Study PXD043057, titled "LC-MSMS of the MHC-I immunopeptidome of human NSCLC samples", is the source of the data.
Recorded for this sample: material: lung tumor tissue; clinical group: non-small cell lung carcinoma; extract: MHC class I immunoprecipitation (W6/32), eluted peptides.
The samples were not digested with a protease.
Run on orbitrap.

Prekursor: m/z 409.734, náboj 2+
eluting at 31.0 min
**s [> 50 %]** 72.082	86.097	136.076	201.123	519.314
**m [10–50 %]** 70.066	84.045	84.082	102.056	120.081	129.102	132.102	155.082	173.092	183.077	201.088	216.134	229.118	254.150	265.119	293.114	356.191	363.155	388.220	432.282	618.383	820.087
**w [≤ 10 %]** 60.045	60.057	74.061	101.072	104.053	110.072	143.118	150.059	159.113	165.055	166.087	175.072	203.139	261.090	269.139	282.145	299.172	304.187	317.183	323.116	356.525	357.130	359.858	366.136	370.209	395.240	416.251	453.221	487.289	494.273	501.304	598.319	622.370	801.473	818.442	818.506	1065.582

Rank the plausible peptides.
* EAVSKTAL: 99%

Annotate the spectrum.
m/z 60.045: Imm-S
m/z 72.082: Imm-V
m/z 74.061: Imm-T
m/z 84.045: Imm-E-H2O
m/z 84.082: Imm-K-NH3
m/z 86.097: Imm-L/I
m/z 102.056: a1
m/z 132.102: y1
m/z 173.092: a2
m/z 183.077: b2-H2O
m/z 201.088: b2
m/z 203.139: y2
m/z 282.145: b3-H2O
m/z 299.172: internal-SKT-H2O
m/z 304.187: y3
m/z 317.183: internal-SKT
m/z 388.220: internal-SKTA
m/z 416.251: internal-VSKT
m/z 432.282: y4
m/z 501.304: y5-H2O
m/z 519.314: y5
m/z 598.319: b6-H2O
m/z 618.383: y6

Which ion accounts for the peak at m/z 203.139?
For m/z 203.139, the assignment is y2: the last 2 residues (AL), charge 1+.

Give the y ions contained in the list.
y1, y2, y3, y4, y5 and y6.

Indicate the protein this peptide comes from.
RE1-silencing transcription factor (REST, Q13127), residues 983 to 990.